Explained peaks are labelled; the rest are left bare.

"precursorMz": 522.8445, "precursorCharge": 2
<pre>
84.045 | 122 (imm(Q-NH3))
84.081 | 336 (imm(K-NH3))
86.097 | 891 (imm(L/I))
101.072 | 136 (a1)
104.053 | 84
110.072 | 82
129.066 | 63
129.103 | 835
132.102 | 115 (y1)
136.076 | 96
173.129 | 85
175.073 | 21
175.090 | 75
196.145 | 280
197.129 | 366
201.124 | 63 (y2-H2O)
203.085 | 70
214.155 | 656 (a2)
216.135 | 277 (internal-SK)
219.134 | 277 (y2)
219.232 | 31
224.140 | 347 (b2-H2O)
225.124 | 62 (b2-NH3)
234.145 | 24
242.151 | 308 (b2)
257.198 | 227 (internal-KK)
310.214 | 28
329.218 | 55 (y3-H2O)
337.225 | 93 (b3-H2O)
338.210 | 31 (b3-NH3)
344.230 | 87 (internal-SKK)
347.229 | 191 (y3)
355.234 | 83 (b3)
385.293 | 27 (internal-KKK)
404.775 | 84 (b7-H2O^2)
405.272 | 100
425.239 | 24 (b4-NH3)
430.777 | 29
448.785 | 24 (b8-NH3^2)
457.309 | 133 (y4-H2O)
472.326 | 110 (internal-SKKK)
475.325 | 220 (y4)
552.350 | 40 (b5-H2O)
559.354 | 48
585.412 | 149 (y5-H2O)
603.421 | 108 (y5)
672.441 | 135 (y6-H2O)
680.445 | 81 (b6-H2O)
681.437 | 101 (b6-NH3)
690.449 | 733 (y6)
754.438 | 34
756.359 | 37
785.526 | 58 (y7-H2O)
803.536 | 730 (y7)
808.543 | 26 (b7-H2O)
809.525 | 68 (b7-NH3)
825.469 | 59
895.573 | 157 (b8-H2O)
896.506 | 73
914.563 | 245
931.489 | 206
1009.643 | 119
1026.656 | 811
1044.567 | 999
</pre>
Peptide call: QLISKKKSL
Conf.: 99%
Modified residues: none | Calculated monoisotopic mass: 1043.6703 Da | Matched intensity: 60% | Backbone bonds with an ion: 7 of 8 | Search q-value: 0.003 | Protein's organism: Homo sapiens

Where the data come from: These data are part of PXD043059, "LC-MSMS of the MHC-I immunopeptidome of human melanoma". Sample: Homo sapiens. The samples were not digested with a protease. Instrument of acquisition: orbitrap.